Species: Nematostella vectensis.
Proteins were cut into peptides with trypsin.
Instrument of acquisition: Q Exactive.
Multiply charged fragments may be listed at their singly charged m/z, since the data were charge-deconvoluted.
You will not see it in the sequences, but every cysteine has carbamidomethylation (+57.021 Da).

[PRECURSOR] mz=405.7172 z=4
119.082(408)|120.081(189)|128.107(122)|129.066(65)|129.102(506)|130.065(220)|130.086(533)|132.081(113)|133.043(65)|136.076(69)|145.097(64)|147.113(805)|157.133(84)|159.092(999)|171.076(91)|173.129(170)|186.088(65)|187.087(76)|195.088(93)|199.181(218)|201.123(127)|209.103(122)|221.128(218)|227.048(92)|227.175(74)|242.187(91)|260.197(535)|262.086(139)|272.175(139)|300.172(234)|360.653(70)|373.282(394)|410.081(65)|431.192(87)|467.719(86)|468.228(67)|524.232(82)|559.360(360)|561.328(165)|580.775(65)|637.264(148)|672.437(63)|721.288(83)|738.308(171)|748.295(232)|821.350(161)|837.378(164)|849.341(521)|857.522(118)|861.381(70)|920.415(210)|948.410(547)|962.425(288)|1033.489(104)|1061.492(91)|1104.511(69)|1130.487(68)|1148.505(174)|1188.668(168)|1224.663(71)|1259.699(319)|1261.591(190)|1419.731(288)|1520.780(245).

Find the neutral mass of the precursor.
It is 1618.840 Da, since (m/z − 1.00728) × 4 gives that value.

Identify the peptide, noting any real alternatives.
#1 VTCAHGHGQIWLIK, probability 99%

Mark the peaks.
y1-H2O = 129.102; y1-NH3 = 130.086; immonium C(cam) = 133.043; y1 = 147.113; immonium W = 159.092; a2 = 173.129; int(GQ) = 186.088; int(HG) = 195.088; int(LI-CO) = 199.181; b2 = 201.123; int(AH) = 209.103; int(LI) = 227.175; y2-H2O = 242.187; y2 = 260.197; int(TC) = 262.086; int(IW-CO) = 272.175; int(IW) = 300.172; y3 = 373.282; y4 = 559.360; y7 = 857.522; a9 = 920.415; b9 = 948.410; b10 = 1061.492; y10 = 1188.668; y11 = 1259.699; y12 = 1419.731; y13 = 1520.780

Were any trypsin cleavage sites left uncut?
Count: 0.

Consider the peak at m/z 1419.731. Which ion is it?
m/z 1419.731 is y12: the last 12 residues (CAHGHGQIWLIK), charge 1+.